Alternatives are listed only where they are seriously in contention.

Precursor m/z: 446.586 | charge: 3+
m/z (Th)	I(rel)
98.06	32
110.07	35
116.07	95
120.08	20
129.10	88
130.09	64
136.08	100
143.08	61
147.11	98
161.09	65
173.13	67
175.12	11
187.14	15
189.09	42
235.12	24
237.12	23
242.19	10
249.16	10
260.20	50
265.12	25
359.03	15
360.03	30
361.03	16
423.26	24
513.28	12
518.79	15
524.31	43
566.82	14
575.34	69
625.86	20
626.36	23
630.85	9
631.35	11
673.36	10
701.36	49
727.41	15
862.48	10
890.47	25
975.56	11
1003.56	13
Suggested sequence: STIRENITYLK 99%
Modified residues: none | Calculated monoisotopic mass: 1336.7351 Da | Share of listed intensity explained: 62% | Backbone bonds with an ion: 8 of 10 | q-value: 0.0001 | Source protein: Acetyl-CoA carboxylase 2 (ACACB, O00763) | Location: 2397-2407
Identified fragments:
y1 147.11
y2 260.20
y3 423.26
y4 524.31
y8^2 518.79
y9^2 575.34
y10^2 625.86
b2 189.09
b6 701.36
y1-H2O 129.10
y1-NH3 130.09
y2-H2O 242.19
y9-NH3^2 566.82
a2 161.09
a6 673.36
int. TY-CO 237.12
int. TY 265.12
int. IREN 513.28
immonium Y 136.08
y10^2 iso1 626.36

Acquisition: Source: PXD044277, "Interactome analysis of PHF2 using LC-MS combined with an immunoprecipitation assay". Organism of origin: Homo sapiens. Sample conditions: strain: HepG2; material: cells; genotype: overexpression of Flag/SBP-tagged PHF2; extract: streptavidin affinity pull-down; treatment: bait: Flag/SBP-PHF2. Digestion of the proteins employed trypsin. MS2 spectra: HCD, acquired on Q Exactive.